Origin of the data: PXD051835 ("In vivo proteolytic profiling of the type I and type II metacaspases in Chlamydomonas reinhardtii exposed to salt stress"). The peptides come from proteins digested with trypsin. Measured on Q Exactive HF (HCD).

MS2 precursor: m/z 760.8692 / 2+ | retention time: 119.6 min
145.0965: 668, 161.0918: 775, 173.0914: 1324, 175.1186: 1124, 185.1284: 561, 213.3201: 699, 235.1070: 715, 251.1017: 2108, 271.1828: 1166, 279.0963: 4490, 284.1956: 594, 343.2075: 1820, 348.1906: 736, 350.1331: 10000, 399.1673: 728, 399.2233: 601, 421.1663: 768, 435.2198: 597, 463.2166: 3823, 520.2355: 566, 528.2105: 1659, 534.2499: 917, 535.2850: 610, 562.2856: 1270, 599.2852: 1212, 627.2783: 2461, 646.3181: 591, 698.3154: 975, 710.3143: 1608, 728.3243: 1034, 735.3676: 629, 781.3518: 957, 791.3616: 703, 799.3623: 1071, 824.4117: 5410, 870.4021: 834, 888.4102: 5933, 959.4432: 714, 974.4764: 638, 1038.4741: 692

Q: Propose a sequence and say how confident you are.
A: DYALVAPPGM[Oxidation]EVTAA
Certainty: secure, 98%

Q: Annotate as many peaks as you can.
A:
  350.13 b3
  888.41 y9
  824.41 y9-CH4SO
  279.10 b2
  463.22 b4
  627.28 int. PPGM[Oxidation]EV
  251.10 a2
  528.21 int. PPGM[Oxidation]E
  173.09 int. TA
  562.29 b5
  870.40 y9-H2O
  161.09 y2
  348.19 int. YAL
  399.17 int. PPGM[Oxidation]
  235.11 int. YA
  959.44 y10
  791.36 y8
  145.10 int. TA-CO
  435.22 a4
  284.20 int. ALV
  185.13 int. AL

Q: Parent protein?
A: Uncharacterized protein (CHLRE_03g193000v5, A0A2K3DYF3), residues 197 to 211.

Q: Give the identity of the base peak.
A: m/z 350.1331 represents b3, namely the first 3 residues (DYA), charge 1+.

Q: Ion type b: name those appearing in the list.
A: b2, b3, b4 and b5.